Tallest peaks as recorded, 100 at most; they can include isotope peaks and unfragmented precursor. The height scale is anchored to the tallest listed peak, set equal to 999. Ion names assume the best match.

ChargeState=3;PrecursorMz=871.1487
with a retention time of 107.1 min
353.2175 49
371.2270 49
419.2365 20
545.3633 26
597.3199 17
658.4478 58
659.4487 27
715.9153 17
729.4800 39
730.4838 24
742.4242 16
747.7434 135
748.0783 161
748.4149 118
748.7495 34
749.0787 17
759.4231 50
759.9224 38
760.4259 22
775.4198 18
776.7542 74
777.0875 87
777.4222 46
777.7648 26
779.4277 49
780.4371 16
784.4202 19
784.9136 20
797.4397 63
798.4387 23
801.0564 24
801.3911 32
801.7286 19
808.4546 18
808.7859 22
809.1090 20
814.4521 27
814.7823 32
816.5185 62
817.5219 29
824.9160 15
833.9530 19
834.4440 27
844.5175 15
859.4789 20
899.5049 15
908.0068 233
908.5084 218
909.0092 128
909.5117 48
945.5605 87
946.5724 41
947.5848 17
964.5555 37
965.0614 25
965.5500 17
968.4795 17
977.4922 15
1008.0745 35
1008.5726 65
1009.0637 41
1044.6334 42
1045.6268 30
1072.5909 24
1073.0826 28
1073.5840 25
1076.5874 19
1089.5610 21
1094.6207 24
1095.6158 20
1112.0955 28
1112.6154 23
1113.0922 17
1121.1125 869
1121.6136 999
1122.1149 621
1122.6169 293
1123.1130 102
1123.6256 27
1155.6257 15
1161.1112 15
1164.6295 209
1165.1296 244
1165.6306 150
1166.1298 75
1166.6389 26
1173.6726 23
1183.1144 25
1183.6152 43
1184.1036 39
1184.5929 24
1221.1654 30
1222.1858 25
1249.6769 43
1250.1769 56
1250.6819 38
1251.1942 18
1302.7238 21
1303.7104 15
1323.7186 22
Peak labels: 353.2175: b4-H2O, 371.2270: b4, 545.3633: y5, 597.3199: b6, 658.4478: y6, 659.4487: y6 isotope, 715.9153: y13 2+, 729.4800: y7, 730.4838: y7 isotope, 759.4231: y14 2+, 759.9224: y14 2+ isotope, 760.4259: y14 2+ 2nd isotope, 775.4198: b15-H2O 2+, 776.7542: y22 3+, 777.0875: y22 3+ isotope, 777.4222: y22 3+ 2nd isotope, 779.4277: b8-H2O, 780.4371: b8-H2O isotope, 784.4202: b15 2+, 797.4397: b8, 798.4387: b8 isotope, 814.4521: y23 3+, 814.7823: y23 3+ isotope, 816.5185: y8, 817.5219: y8 isotope, 833.9530: b16 2+, 859.4789: y16 2+, 899.5049: y17-NH3 2+, 908.0068: y17 2+, 908.5084: y17 2+ isotope, 909.0092: y17 2+ 2nd isotope, 909.5117: y17 2+ 3rd isotope, 945.5605: y9, 946.5724: y9 isotope, 964.5555: y18 2+, 965.0614: y18 2+ isotope, 968.4795: b19-H2O 2+, 977.4922: b19 2+, 1008.0745: y19 2+, 1008.5726: y19 2+ isotope, 1044.6334: y10, 1072.5909: y20 2+, 1076.5874: b11-H2O, 1094.6207: b11, 1095.6158: b11 isotope, 1112.0955: y21-H2O 2+, 1112.6154: y21-NH3 2+, 1121.1125: y21 2+, 1121.6136: y21 2+ isotope, 1122.1149: y21 2+ 2nd isotope, 1122.6169: y21 2+ 3rd isotope, 1155.6257: y22-H2O 2+, 1164.6295: y22 2+, 1165.1296: y22 2+ isotope, 1165.6306: y22 2+ 2nd isotope, 1166.1298: y22 2+ 3rd isotope, 1173.6726: y11, 1221.1654: y23 2+, 1249.6769: y24 2+, 1250.1769: y24 2+ isotope, 1250.6819: y24 2+ 2nd isotope, 1251.1942: y24 2+ 3rd isotope, 1302.7238: y12
Assignment: IGLSPESLPTVSKEEVESAITLLAK (99%)
PTMs: none; Precursor error: -4.8 ppm; Matched intensity: 82%; Bonds covered: 19 of 24; Order not shown by the fragments: T10-V11, T21-K25

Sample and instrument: Digested with trypsin. Acquisition: CID on LTQ Orbitrap Velos.